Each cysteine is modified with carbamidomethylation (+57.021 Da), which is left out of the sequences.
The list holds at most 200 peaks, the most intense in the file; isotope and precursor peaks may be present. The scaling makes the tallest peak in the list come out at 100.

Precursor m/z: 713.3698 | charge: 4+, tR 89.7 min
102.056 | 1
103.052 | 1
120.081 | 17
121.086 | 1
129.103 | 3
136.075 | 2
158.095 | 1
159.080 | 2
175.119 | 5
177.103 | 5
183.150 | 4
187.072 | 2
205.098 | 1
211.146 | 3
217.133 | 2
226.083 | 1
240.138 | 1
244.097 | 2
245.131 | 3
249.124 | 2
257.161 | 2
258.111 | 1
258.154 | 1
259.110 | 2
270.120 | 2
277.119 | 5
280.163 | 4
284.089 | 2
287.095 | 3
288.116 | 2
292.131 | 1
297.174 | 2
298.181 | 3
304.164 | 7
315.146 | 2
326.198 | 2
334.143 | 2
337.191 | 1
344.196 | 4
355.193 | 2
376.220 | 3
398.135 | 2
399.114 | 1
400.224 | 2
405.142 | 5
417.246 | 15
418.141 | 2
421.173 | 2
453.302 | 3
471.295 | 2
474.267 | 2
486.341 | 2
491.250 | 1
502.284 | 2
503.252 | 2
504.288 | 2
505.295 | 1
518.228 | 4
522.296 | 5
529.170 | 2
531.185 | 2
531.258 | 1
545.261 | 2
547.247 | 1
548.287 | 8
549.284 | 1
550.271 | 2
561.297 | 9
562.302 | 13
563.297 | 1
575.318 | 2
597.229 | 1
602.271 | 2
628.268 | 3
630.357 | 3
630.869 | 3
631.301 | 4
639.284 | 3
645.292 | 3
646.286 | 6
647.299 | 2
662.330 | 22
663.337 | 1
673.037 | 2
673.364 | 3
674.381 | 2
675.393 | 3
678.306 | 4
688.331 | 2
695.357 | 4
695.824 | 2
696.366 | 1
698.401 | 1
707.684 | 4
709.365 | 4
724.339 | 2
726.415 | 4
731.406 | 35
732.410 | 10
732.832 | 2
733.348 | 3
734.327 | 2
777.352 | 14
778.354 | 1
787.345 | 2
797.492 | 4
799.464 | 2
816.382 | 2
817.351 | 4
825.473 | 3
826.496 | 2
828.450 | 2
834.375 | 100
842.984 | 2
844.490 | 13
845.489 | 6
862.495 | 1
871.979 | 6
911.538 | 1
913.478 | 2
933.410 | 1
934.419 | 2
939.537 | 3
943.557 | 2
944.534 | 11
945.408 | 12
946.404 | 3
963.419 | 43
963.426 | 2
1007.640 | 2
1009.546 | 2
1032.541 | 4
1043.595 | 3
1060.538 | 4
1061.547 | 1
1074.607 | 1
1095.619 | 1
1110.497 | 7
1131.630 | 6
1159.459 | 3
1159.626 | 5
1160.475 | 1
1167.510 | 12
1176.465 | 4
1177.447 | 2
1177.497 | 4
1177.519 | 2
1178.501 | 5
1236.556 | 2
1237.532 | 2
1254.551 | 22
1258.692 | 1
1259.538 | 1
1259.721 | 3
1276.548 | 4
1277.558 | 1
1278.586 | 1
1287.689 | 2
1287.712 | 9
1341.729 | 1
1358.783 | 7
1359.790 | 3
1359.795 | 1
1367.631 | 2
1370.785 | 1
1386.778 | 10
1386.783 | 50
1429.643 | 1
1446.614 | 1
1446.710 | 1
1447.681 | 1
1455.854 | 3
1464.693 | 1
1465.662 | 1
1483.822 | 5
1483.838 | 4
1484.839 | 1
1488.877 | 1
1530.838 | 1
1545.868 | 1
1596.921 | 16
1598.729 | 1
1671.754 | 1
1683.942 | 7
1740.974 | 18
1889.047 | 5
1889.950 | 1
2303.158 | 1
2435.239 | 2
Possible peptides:
1. KVGYNPDK[Trimethyl]VPFVPISGFEGDNMIER, 0.85
Formula: C130H200N32O38S; Precursor mass error: +2.8 ppm; Intensity explained: 54%; Backbone bonds with an ion: 17 of 24; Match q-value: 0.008; Precursor neutral mass: 2849.450 Da; Stretches of unproven order: K1-N5, P6-K8, P10-F11
Annotation: 102.06 = imm(E) | 120.08 = imm(F) | 136.08 = imm(Y) | 158.10 = y1-NH3 | 175.12 = y1 | 177.10 = internal GF-CO | 187.07 = internal EG | 205.10 = internal GF | 211.15 = b2-NH3 | 217.13 = internal PF-CO | 245.13 = internal PF | 249.12 = internal FE-CO | 259.11 = internal FE-H2O | 277.12 = internal FE | 292.13 = internal SGF | 304.16 = y2 | 344.20 = internal VPF | 400.22 = y3-NH3 | 417.25 = y3 | 418.14 = internal GDNM | 421.17 = internal SGFE | 522.30 = b9²⁺ | 531.26 = y4-NH3 | 548.29 = y4 | 562.30 = b5 | 645.29 = y5-NH3 | 662.33 = y5 | 663.34 = y5 13C | 673.04 = b18³⁺ | 724.34 = y13-NH3²⁺ | 726.42 = internal PDK[Trimethyl]VPF | 732.83 = y13²⁺ | 777.35 = y6 | 778.35 = y6 13C | 816.38 = y7-H2O | 817.35 = y7-NH3 | 834.38 = y7 | 944.53 = b8 | 945.41 = y8-H2O | 946.40 = y8-H2O 13C | 963.42 = y8 | 1043.60 = b9 | 1110.50 = y9 | 1167.51 = y10 | 1236.56 = y11-H2O | 1237.53 = y11-NH3 | 1254.55 = y11 | 1259.72 = a11 | 1287.71 = b11 | 1358.78 = a12 | 1359.79 = a12 13C | 1359.80 = a12 13C | 1367.63 = y12 | 1386.78 = b12 | 1447.68 = y13-NH3 | 1464.69 = y13 | 1483.84 = b13 | 1484.84 = b13 13C | 1596.92 = b14 | 1683.94 = b15 | 1740.97 = b16 | 1889.95 = y17-NH3 | 2303.16 = b21

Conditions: The sample: organism: Hordeum vulgare; strain: Golden Promise; material: embryo; extract: phosphopeptide enrichment (HAMMOC, titania). The peptides result from digestion with trypsin. The mass spectrometer used for acquisition was TripleTOF 5600.